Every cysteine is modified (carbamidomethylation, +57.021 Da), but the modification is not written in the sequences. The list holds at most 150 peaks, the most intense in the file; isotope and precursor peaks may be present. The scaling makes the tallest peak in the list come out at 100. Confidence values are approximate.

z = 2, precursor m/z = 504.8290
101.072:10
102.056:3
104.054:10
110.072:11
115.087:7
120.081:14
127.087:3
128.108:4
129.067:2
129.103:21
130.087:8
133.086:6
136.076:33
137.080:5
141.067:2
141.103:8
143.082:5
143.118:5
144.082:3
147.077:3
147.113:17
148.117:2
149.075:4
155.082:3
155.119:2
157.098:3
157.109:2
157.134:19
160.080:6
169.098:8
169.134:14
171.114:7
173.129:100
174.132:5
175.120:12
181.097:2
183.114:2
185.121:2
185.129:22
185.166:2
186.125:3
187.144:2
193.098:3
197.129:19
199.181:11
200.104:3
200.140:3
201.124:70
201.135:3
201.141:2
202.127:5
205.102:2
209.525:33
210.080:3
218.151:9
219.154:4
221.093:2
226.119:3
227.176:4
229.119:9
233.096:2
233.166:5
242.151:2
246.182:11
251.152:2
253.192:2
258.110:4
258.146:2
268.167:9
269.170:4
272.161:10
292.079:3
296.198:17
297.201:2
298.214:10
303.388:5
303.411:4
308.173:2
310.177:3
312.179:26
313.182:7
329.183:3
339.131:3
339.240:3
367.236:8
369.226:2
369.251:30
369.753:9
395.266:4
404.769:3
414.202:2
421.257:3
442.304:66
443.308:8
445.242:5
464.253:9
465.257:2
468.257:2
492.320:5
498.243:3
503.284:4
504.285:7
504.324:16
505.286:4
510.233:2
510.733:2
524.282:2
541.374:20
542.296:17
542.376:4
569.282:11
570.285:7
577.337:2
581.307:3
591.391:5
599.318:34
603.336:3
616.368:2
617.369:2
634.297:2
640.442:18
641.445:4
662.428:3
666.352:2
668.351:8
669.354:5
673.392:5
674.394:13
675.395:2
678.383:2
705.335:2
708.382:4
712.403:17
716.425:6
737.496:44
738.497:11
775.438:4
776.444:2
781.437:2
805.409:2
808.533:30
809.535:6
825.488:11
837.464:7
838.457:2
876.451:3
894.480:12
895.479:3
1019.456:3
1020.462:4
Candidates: {"TVAPVVPVVK": "99%"}
Calculated mass: 1007.6379 Da | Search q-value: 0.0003 | Protein: MIP30038p (Dmel\CG13040, Q9VV32) | Location: 76-85 | Organism: Drosophila melanogaster | Precursor neutral mass: 1007.643 Da | Residues whose order the peaks leave open: T1-V2, P7-V8
Peak assignments:
a2	173.13
b2	201.12
y4	442.30
y7	737.50
y8	808.53
y7++	369.25
y1-H2O	129.10
y5	541.37
y6	640.44
y1	147.11
int(PVV)	296.20
y7 M+1	738.50
y2	246.18
b3	272.16
int(VAP)	268.17
y7++ M+1	369.75
y1-NH3	130.09
y4 M+1	443.31
int(VAPV)	367.24
y8 M+1	809.54
int(PVVPVV)	591.39
a2 M+1	174.13
b2 M+1	202.13
int(PVVPV)	492.32
y6 M+1	641.45
int(VVPV)	395.27
y5 M+1	542.38
int(VAP) M+1	269.17
y8++	404.77
b2-H2O	183.11
int(PVV) M+1	297.20
y1 M+1	148.12

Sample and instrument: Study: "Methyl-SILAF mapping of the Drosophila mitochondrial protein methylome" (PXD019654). organism=Drosophila melanogaster. Digested with trypsin. Precursor fragmentation: HCD.